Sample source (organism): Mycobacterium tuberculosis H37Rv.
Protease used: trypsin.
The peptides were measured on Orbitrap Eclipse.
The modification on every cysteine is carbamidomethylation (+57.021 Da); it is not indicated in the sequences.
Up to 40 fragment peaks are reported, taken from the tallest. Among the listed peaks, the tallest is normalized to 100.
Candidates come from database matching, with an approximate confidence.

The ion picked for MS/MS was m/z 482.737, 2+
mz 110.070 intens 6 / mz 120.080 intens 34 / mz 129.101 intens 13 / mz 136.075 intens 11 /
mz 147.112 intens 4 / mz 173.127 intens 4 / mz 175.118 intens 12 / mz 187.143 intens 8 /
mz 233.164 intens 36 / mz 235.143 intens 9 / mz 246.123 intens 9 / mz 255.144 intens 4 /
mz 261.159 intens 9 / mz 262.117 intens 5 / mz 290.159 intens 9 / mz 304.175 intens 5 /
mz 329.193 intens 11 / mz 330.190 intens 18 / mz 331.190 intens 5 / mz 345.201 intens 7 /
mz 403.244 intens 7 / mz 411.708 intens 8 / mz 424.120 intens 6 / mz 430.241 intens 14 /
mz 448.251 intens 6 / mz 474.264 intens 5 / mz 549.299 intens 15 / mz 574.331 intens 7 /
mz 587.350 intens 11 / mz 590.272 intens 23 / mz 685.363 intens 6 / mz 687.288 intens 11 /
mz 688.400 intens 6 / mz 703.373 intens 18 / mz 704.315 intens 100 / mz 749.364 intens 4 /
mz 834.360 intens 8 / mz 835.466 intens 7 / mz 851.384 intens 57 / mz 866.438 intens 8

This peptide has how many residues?
Its length is 8 residues.

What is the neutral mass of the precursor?
963.459 Da = 2 × (m/z − 1.00728).

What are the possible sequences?
IFNCTGPR
Assignment confidence: 99%

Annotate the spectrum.
120.080 [imm. F], 175.118 [y1], 233.164 [a2], 255.144 [y2-NH3], 261.159 [b2], 262.117 [FN internal], 329.193 [y3], 430.241 [y4], 590.272 [y5], 687.288 [y6-NH3], 704.315 [y6], 834.360 [y7-NH3], 851.384 [y7]

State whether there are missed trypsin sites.
No site was missed.

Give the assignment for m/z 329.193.
That peak, m/z 329.193, is y3: the last 3 residues (GPR), charge 1+.

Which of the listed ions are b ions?
b2.